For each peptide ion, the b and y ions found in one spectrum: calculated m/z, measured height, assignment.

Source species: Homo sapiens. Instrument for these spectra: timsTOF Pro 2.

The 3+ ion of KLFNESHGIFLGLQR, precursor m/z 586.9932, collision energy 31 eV
303.178 47 y2
416.262 32 y3
428.719 86 b7(2+)
457.230 100 b8(2+)
473.283 83 y4
513.772 57 b9(2+)
520.804 33 y9(2+)
564.320 20 y10(2+)
586.367 81 y5
587.306 48 b10(2+)
628.841 19 y11(2+)
632.340 25 b5
672.359 40 b12(2+)
685.862 32 y12(2+)
719.372 10 b6
733.436 75 y6
759.397 20 y13(2+)
815.939 40 y14(2+)
846.520 19 y7
856.431 8 b7
903.541 8 y8
913.453 19 b8
1026.537 9 b9
1040.600 26 y9
1127.632 10 y10
1370.718 8 y12

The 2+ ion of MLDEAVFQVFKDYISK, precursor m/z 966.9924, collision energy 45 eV
234.145 64 y2
347.229 36 y3
360.159 16 b3
489.201 31 b4
510.292 41 y4
560.238 100 b5
625.319 39 y5
659.307 38 b6
753.414 56 y6
806.375 17 b7
900.483 20 y7
934.434 34 b8
999.551 19 y8
1127.609 36 y9
1274.678 61 y10
1373.746 16 y11
1423.693 20 b12
1444.783 20 y12
1586.756 33 b13

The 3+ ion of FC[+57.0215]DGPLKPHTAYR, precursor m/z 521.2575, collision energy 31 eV
324.167 63 y5(2+)
338.182 44 y2
372.693 54 y6(2+)
409.219 13 y3
423.133 12 b3
436.741 92 y7(2+)
510.267 100 y4
541.809 11 y9(2+)
570.320 40 y10(2+)
647.326 24 y5
707.848 29 y12(2+)
744.379 78 y6
872.474 47 y7
985.558 79 y8
1082.611 27 y9

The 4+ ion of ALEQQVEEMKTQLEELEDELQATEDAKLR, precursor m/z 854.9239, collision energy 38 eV
185.128 62 b2
314.171 93 b3
416.298 46 y3
416.730 41 y7(2+)
442.230 57 b4
452.248 27 y8(2+)
487.335 43 y4
516.278 15 y9(2+)
570.288 95 b5
572.820 26 y10(2+)
602.362 70 y5
637.341 48 y11(2+)
644.316 33 b11(2+)
669.357 57 b6
694.854 100 y12(2+)
708.345 56 b12(2+)
731.405 51 y6
759.376 12 y13(2+)
764.887 60 b13(2+)
798.399 57 b7
815.918 28 y14(2+)
829.409 52 b14(2+)
832.452 100 y7
880.439 13 y15(2+)
903.489 39 y8
927.442 60 b8
944.960 95 y16(2+)
950.472 17 b16(2+)
1001.502 77 y17(2+)
1031.548 12 y9
1058.482 15 b9
1065.532 62 y18(2+)
1072.507 29 b18(2+)
1116.056 29 y19(2+)
1144.632 24 y10
1180.103 54 y20(2+)
1273.675 46 y11
1287.625 55 b11
1343.642 63 b23(2+)
1374.666 71 y23(2+)
1388.702 13 y12
1415.683 30 b12
1488.229 33 y25(2+)
1528.768 13 b13

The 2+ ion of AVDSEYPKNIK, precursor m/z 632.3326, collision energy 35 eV
286.140 23 b3
373.172 55 b4
374.240 10 y3
502.214 11 b5
502.335 42 y4
599.388 100 y5
762.330 9 b7
762.451 47 y6
891.493 39 y7
978.525 12 y8
1004.468 29 b9
1093.552 49 y9
1117.552 32 b10

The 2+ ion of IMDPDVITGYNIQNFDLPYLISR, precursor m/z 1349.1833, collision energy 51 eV
262.151 73 y2
671.307 50 b6
748.435 23 y6
784.391 89 b7
1237.658 77 y10
1332.650 55 b12
1574.752 100 b14

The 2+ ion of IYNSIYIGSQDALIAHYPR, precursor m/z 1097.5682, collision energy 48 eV
272.172 90 y2
277.155 93 b2
391.198 57 b3
435.235 62 y3
478.230 60 b4
572.294 78 y4
591.314 40 b5
643.331 43 y5
754.377 100 b6
756.415 21 y6
867.461 60 b7
869.499 40 y7
1055.563 17 y9
1270.654 17 y11
1327.675 40 y12
1440.759 83 y13
1603.823 36 y14

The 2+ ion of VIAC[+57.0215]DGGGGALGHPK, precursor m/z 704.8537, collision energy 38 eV
213.160 68 b2
244.166 23 y2
284.197 25 b3
438.246 55 y4
551.330 70 y5
622.367 24 y6
679.389 38 y7
736.410 52 y8
793.432 74 y9
850.453 100 y10
858.377 11 b10
965.480 74 y11
1125.511 44 y12
1165.542 48 b13
1196.548 63 y13